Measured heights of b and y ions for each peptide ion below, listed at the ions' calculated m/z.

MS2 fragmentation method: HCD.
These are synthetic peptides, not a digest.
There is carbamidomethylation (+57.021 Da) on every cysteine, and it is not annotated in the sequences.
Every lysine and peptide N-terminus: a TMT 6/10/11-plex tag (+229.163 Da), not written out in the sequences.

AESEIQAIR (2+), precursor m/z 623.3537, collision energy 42
958.504; 11 [b7]
945.500; 7 [y8]
887.467; 26 [b6]
816.457; 14 [y7]
759.409; 37 [b5]
729.425; 3 [y6]
646.325; 100 [b4]
600.383; 20 [y5]
517.282; 15 [b3]
487.299; 5 [y4]
430.250; 20 [b2]
359.240; 9 [y3]
301.207; 19 [b1]
288.203; 7 [y2]
175.119; 78 [y1]

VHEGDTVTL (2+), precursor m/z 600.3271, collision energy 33
967.505; 15 [b7]
868.436; 20 [b6]
767.389; 22 [b5]
652.362; 3 [b4]
595.340; 9 [b3]
534.780; 11 [b8 2+]
484.256; 15 [b7 2+]
466.298; 15 [b2]
434.722; 100 [b6 2+]
384.198; 71 [b5 2+]
329.239; 6 [b1]
326.684; 8 [b4 2+]
233.150; 45 [y2]
132.102; 6 [y1]

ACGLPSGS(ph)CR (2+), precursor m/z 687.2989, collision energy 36
872.450; 4 [b7]
728.396; 3 [b5]
631.344; 100 [b4]
518.259; 66 [b3]
335.150; 23 [y2]
301.207; 32 [b1]
175.119; 35 [y1]

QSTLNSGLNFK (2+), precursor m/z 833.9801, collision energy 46
917.489; 13 [b7]
860.468; 13 [b6]
807.493; 4 [y5]
773.435; 26 [b5]
750.471; 4 [y4]
659.393; 20 [b4]
637.387; 14 [y3]
546.308; 59 [b3]
523.344; 26 [y2]
445.261; 68 [b2]
376.276; 43 [y1]
358.229; 100 [b1]

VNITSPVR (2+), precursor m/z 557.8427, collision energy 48
786.447; 13 [y7]
744.445; 20 [b5]
672.404; 6 [y6]
657.413; 25 [b4]
559.320; 10 [y5]
556.366; 35 [b3]
458.272; 14 [y4]
443.282; 100 [b2]
371.240; 23 [y3]
329.239; 36 [b1]
274.187; 2 [y2]
175.119; 96 [y1]

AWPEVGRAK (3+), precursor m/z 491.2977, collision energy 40
1171.678; 2 [y8]
985.599; 38 [y7]
888.546; 3 [y6]
869.472; 5 [b6]
812.450; 10 [b5]
759.504; 4 [y5]
713.382; 56 [b4]
586.343; 28 [y8 2+]
584.339; 6 [b3]
513.290; 10 [b7 2+]
493.303; 44 [y7 2+]
487.287; 100 [b2]
447.313; 48 [y2]
444.777; 2 [y6 2+]
380.256; 56 [y5 2+]
376.276; 46 [y1]
330.721; 4 [y4 2+]
302.211; 11 [y3 2+]
301.207; 76 [b1]

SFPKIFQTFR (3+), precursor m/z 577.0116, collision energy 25
777.958; 100 [b9 2+]
706.916; 24 [y9 2+]
704.424; 90 [b8 2+]
698.362; 14 [y5]
653.900; 50 [b7 2+]
633.382; 57 [y8 2+]
589.871; 69 [b6 2+]
516.336; 55 [b5 2+]
464.271; 34 [b2]
459.794; 38 [b4 2+]
322.187; 11 [y2]
317.202; 19 [b1]
175.119; 98 [y1]

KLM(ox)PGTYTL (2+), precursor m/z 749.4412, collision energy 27
1265.733; 2 [b7]
1102.669; 3 [b6]
1001.622; 1 [b5]
847.548; 20 [b3]
798.370; 2 [y7]
700.512; 8 [b2]
683.894; 100 [b8 2+]
651.335; 34 [y6]
633.370; 92 [b7 2+]
587.428; 5 [b1]
551.838; 43 [b6 2+]
501.315; 9 [b5 2+]
472.804; 3 [b4 2+]
396.213; 3 [y3]
233.150; 12 [y2]

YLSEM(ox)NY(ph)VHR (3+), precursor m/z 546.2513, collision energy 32
1325.569; 1 [b8]
1226.500; 2 [b7]
983.471; 7 [b6]
915.354; 6 [y6]
869.428; 15 [b5]
768.319; 66 [y5]
731.817; 3 [b9 2+]
722.392; 100 [b4]
654.276; 52 [y4]
622.760; 3 [y9 2+]
593.350; 73 [b3]
566.218; 4 [y8 2+]
522.702; 5 [y7 2+]
506.318; 78 [b2]
458.181; 31 [y6 2+]
411.246; 92 [y3]
393.234; 38 [b1]
384.663; 25 [y5 2+]
327.642; 11 [y4 2+]
312.178; 74 [y2]
206.127; 3 [y3 2+]
175.119; 64 [y1]
156.593; 5 [y2 2+]

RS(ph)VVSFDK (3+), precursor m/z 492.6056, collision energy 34
923.540; 13 [y6]
824.472; 24 [y5]
751.406; 2 [b4]
725.403; 87 [y4]
638.371; 51 [y3]
550.771; 14 [b7 2+]
491.303; 76 [y2]
462.274; 2 [y6 2+]
419.723; 10 [b5 2+]
386.271; 7 [b1]
376.276; 100 [y1]
376.207; 38 [b4 2+]
363.205; 7 [y4 2+]
326.673; 15 [b3 2+]
319.689; 7 [y3 2+]
277.138; 96 [b2 2+]
246.155; 1 [y2 2+]
193.639; 17 [b1 2+]

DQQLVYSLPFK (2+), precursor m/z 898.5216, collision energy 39
1195.729; 3 [y8]
1176.646; 5 [b8]
1082.645; 7 [y7]
1063.562; 19 [b7]
983.576; 16 [y6]
976.530; 20 [b6]
820.513; 13 [y5]
813.467; 44 [b5]
733.481; 13 [y4]
714.398; 63 [b4]
620.397; 100 [y3]
601.314; 66 [b3]
523.344; 8 [y2]
473.256; 24 [b2]
376.276; 45 [y1]
345.197; 41 [b1]

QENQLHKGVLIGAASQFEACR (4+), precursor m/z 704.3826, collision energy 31
1478.742; 4 [y14]
1322.652; 10 [y12]
1209.568; 19 [y11]
1096.484; 53 [y10]
1067.113; 6 [b16 2+]
1043.575; 1 [y17 2+]
1039.463; 11 [y9]
1003.083; 9 [b15 2+]
987.033; 13 [y16 2+]
979.516; 3 [b6]
968.425; 25 [y8]
959.567; 23 [b14 2+]
924.049; 19 [b13 2+]
918.504; 10 [y15 2+]
897.388; 51 [y7]
888.530; 14 [b12 2+]
860.020; 18 [b11 2+]
842.457; 11 [b5]
827.460; 3 [b19 3+]
810.356; 23 [y6]
803.781; 4 [b18 3+]
803.477; 27 [b10 2+]
760.767; 6 [b17 3+]
746.935; 16 [b9 2+]
729.373; 15 [b4]
711.744; 22 [b16 3+]
697.401; 5 [b8 2+]
682.298; 54 [y5]
669.058; 35 [b15 3+]
668.891; 5 [b7 2+]
658.358; 4 [y16 3+]
640.047; 65 [b14 3+]
616.368; 71 [b13 3+]
601.314; 5 [b3]
592.689; 54 [b12 3+]
573.682; 62 [b11 3+]
548.746; 1 [y10 2+]
535.987; 100 [b10 3+]
535.229; 30 [y4]
498.293; 78 [b9 3+]
490.262; 8 [b6 2+]
487.271; 4 [b2]
465.270; 27 [b8 3+]
449.198; 4 [y7 2+]
446.263; 18 [b7 3+]
406.187; 20 [y3]
405.682; 3 [y6 2+]
358.229; 3 [b1]
341.652; 3 [y5 2+]
335.150; 4 [y2]
175.119; 8 [y1]
120.081; 5 [immonium F]